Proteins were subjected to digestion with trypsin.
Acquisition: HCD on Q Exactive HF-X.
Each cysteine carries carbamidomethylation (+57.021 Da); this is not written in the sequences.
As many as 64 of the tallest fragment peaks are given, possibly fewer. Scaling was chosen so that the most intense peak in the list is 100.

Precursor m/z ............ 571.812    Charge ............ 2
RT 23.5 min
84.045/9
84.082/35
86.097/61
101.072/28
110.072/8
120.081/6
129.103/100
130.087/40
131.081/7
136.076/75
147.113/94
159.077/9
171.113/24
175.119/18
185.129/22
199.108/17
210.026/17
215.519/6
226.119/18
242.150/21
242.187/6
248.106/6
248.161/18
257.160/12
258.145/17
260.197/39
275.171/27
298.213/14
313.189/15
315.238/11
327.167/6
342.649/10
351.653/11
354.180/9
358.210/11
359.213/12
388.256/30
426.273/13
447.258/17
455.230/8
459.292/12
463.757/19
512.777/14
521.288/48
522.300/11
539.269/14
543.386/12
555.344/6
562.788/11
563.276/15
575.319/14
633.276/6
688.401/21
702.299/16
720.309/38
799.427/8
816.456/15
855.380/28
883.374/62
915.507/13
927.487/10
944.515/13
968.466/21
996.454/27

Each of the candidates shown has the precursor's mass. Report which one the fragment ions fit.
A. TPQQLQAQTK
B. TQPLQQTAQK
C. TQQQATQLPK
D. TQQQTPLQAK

Candidate A, TPQQLQAQTK. The b and y ion matches total 11 for A, 7 for B, 2 for C and 3 for D.

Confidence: very strong, 99%
What each peak is: 84.045 = imm Q-NH3 | 84.082 = imm K-NH3 | 86.097 = imm L/I | 101.072 = imm Q | 129.103 = y1-H2O | 130.087 = y1-NH3 | 147.113 = y1 | 171.113 = a2 | 199.108 = b2 | 248.161 = y2 | 313.189 = internal LQA | 327.167 = b3 | 354.180 = internal PQQ | 358.210 = y3-H2O | 447.258 = y4 | 455.230 = b4 | 463.757 = y8-H2O 2+ | 512.777 = y9-NH3 2+ | 521.288 = y9 2+ | 575.319 = y5 | 688.401 = y6 | 799.427 = y7-NH3 | 816.456 = y7 | 927.487 = y8-NH3 | 944.515 = y8
Likely co-fragmented peptide: RCSAASSYLK/2 at m/z 571.79, with 260.197 = y2 | 633.276 = b6 | 720.309 = b7 | 883.374 = b8 | 996.454 = b9